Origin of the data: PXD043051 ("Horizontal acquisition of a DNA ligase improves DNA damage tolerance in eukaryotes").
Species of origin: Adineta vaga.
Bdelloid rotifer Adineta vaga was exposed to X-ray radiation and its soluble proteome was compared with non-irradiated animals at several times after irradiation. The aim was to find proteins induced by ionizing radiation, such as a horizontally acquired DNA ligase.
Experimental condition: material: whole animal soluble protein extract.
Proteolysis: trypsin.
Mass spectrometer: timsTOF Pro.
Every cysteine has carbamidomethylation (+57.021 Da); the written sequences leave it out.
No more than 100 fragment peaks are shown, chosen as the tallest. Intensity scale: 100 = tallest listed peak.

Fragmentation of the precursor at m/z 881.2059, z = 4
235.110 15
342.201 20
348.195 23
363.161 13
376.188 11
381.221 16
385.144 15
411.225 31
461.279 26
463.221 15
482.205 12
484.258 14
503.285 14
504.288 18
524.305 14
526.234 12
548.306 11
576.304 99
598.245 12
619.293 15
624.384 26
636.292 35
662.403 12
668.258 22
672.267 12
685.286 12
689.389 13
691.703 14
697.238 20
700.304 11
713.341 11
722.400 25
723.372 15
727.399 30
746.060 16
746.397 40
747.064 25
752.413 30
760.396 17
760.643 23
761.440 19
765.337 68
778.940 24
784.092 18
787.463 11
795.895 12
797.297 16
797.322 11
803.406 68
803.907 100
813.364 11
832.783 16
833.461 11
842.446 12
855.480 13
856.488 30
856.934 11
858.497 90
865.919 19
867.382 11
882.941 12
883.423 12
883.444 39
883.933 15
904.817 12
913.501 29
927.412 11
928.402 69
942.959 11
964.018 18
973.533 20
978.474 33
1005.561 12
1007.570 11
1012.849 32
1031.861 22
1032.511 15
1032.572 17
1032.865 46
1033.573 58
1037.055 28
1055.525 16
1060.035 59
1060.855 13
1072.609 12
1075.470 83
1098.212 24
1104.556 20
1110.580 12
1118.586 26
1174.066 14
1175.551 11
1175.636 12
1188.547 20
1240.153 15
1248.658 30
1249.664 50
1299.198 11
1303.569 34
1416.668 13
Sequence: VLESGPDDNVFIYFTDHGAVGLVAFPHGVLHAK
Conf.: probable, 90%
Theoretical neutral mass: 3520.7779 Da; Share of listed intensity explained: 22%; Bond coverage: 14 of 32; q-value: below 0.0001; Stretches of unproven order: V1-E3, P6-D8, F11-I12, F14-D16, H17-L22, V23-A24, G28-K33
Matched peaks: 858.50: y(8), 746.40: y(21)(3+) 13C, 1012.85: y(28)(3+), 411.23: b(4)-H2O, 1248.66: y(23)(2+), 1037.06: y(20)(2+), 624.38: y(6), 1118.59: y(21)(2+), 1031.86: y(29)(3+), 342.20: b(3), 761.44: y(7), 746.06: y(21)(3+), 381.22: y(7)(2+), 832.78: y(23)(3+), 1240.15: y(23)-NH3(2+), 503.29: y(9)(2+), 691.70: y(20)(3+), 1174.07: b(22)(2+), 1060.86: y(30)(3+), 855.48: y(17)(2+), 1005.56: y(9), 813.36: b(8), 927.41: b(9)